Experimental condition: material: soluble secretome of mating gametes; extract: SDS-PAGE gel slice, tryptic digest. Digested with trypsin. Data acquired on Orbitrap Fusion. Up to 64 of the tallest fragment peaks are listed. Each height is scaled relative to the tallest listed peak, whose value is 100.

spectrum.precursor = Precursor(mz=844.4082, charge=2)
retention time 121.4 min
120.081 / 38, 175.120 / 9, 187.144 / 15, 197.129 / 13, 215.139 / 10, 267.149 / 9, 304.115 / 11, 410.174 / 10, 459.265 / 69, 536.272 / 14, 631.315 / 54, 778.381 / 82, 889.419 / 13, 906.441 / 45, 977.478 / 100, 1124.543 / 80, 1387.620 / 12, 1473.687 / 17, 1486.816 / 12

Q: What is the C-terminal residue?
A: Arginine, symbol R.

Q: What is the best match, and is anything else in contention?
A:
1. LTSDFFAQFGDGNLR: near certain

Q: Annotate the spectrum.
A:
| m/z | ion |
|---|---|
| 977.478 | y9 |
| 778.381 | y7 |
| 1124.543 | y10 |
| 459.265 | y4 |
| 631.315 | y6 |
| 906.441 | y8 |
| 120.081 | imm F |
| 1473.687 | y13 |
| 187.144 | a2 |
| 889.419 | y8-NH3 |
| 197.129 | b2-H2O |
| 304.115 | internal TSD |
| 215.139 | b2 |
| 410.174 | internal DFF |
| 175.120 | y1 |

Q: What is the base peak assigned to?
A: m/z 977.478, ion y9, the last 9 residues (AQFGDGNLR), charge 1+.